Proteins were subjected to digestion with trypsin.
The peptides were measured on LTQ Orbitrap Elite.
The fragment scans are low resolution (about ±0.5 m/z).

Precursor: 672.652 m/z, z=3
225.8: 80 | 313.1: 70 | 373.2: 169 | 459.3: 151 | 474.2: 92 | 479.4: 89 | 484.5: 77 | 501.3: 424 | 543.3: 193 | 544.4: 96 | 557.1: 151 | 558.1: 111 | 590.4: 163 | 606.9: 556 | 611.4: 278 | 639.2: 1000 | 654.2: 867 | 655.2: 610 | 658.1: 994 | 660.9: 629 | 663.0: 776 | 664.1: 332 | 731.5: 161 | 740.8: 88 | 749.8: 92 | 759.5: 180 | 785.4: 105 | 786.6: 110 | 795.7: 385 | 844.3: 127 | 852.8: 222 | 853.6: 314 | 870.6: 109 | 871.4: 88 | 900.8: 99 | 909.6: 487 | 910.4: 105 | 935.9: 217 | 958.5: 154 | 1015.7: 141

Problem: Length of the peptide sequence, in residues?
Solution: A total of 17 residues.

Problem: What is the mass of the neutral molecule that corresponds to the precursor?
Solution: The calculation (m/z − 1.00728) × 3 returns 2014.934 Da.

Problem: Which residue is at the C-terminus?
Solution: K, that is, lysine.

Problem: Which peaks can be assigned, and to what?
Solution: 373.2 is y3, 484.5 is y4-NH3, 501.3 is y4, 606.9 is y15(3+), 639.2 is y16(3+), 731.5 is y12(2+), 759.5 is y6, 785.4 is b7, 786.6 is y13-H2O(2+), 795.7 is y13(2+), 852.8 is y14(2+), 909.6 is y15(2+), 935.9 is b16(2+), 1015.7 is b9

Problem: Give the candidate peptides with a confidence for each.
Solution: TPLDKDDTENQEEKPEK (confidence 0.99)

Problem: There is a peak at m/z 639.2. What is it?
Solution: The peak at m/z 639.2 is assigned to y16(3+), which represents the last 16 residues (PLDKDDTENQEEKPEK), charge 3+.

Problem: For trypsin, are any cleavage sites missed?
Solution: 1 skipped, after K5.